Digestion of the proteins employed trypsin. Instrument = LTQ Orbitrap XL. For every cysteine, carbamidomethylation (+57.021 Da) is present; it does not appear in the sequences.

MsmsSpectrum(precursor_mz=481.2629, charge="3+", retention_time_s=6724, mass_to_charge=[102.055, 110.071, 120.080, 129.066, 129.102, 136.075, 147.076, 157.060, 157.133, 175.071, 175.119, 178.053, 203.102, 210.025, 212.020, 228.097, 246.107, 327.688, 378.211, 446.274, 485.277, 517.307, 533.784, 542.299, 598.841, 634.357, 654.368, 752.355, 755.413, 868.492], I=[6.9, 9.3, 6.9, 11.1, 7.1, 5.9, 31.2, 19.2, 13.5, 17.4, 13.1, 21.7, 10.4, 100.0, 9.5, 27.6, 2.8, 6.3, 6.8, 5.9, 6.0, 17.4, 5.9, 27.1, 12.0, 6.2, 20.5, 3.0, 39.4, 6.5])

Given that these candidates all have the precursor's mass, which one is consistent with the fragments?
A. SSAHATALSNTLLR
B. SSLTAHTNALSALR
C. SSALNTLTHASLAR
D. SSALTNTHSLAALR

Answer: C
Per candidate, the matched b and y ions number 5 for A, 4 for B, 14 for C and 7 for D.

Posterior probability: 0.99
Peak labels: {"110.071": "imm H", "147.076": "a2", "157.060": "b2-18", "175.071": "b2", "175.119": "y1", "228.097": "b3-18", "246.107": "b3", "327.688": "y6(2+)", "378.211": "y7(2+)", "446.274": "y4", "485.277": "y9(2+)", "517.307": "y5", "533.784": "y10-17(2+)", "542.299": "y10(2+)", "598.841": "y11(2+)", "634.357": "y12(2+)", "654.368": "y6", "755.413": "y7", "868.492": "y8"}